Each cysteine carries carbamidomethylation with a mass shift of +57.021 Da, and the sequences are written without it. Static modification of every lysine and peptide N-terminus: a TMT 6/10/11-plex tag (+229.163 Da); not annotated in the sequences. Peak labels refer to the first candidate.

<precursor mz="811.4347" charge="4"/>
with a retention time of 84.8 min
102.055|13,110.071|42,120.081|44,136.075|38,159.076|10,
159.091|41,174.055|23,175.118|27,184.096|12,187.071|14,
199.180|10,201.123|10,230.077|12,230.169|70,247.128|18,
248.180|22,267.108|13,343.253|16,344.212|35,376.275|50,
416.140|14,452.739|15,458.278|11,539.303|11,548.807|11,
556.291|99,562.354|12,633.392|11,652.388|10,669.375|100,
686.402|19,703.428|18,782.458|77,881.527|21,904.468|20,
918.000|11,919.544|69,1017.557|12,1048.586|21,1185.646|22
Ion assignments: immonium E 102.055, immonium H 110.071, immonium Y 136.075, int. GE-CO 159.076, y1 175.118, int. GE 187.071, int. LS 201.123, int. ND 230.077, cleaved tag 230.169, int. HE 267.108, b1 344.212, int. GEND 416.140, y4 539.303, b3 556.291, y5 652.388, b4 669.375, b5 782.458, b6 881.527, y8 919.544, y9 1048.586, y10 1185.646
Call: NPDILVGENDLTALSYLHEPAVLHNLR (fairly high)
Modifications: only the fixed ones; Molecular formula: C142[13C]4H233N38[15N]O44; Neutral mass: 3241.710 Da

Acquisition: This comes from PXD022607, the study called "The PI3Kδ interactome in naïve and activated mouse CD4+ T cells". Organism(s): Mus musculus. Recorded for this sample: material: CD4+ T cell blasts; extract: streptavidin affinity purification; mixed: p110δ-AviTag vs control pull-down, unstimulated vs TCR-stimulated. Digestion: trypsin. The mass spectrometer used was Q Exactive Plus, with HCD as the fragmentation method.